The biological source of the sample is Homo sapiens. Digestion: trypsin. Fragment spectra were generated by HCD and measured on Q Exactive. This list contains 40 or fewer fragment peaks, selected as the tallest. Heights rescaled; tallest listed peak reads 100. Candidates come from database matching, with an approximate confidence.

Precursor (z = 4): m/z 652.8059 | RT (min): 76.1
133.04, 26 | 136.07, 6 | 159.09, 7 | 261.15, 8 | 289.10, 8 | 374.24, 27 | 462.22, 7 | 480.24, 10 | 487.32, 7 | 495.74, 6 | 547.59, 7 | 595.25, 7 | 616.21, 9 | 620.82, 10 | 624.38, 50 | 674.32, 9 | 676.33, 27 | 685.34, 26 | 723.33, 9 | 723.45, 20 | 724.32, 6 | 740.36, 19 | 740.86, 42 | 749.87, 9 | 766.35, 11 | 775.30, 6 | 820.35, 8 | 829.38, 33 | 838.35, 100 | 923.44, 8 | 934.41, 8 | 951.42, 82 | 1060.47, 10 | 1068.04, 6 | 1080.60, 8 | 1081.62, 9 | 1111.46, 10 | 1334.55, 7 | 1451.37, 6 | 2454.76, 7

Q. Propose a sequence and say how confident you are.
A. WGHVGADDLC(cam)QEC(cam)EDIVHILNK (0.99)

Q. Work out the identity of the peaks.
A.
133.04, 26 immonium C(cam) | 136.07, 6 ? | 159.09, 7 immonium W | 261.15, 8 y2 | 289.10, 8 int(C(cam)Q) | 374.24, 27 y3 | 462.22, 7 b4-H2O | 480.24, 10 b4 | 487.32, 7 y4 | 495.74, 6 ? | 547.59, 7 ? | 595.25, 7 ? | 616.21, 9 ? | 620.82, 10 y10 2+ | 624.38, 50 y5 | 674.32, 9 ? | 676.33, 27 y11-H2O 2+ | 685.34, 26 y11 2+ | 723.33, 9 b7 | 723.45, 20 y6 | 724.32, 6 ? | 740.36, 19 y12-H2O 2+ | 740.86, 42 y12-NH3 2+ | 749.87, 9 ? | 766.35, 11 ? | 775.30, 6 ? | 820.35, 8 ? | 829.38, 33 y13 2+ | 838.35, 100 b8 | 923.44, 8 ? | 934.41, 8 ? | 951.42, 82 b9 | 1060.47, 10 ? | 1068.04, 6 ? | 1080.60, 8 y9 | 1081.62, 9 ? | 1111.46, 10 b10 | 1334.55, 7 ? | 1451.37, 6 ? | 2454.76, 7 ?

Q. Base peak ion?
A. m/z: 838.35 | Ion: b8 | Description: the first 8 residues (WGHVGADD), charge 1+

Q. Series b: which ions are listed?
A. b4, b7, b8, b9 and b10.

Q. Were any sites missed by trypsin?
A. Zero.

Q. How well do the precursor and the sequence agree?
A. Computed m/z 652.8034, giving +3.8 ppm error.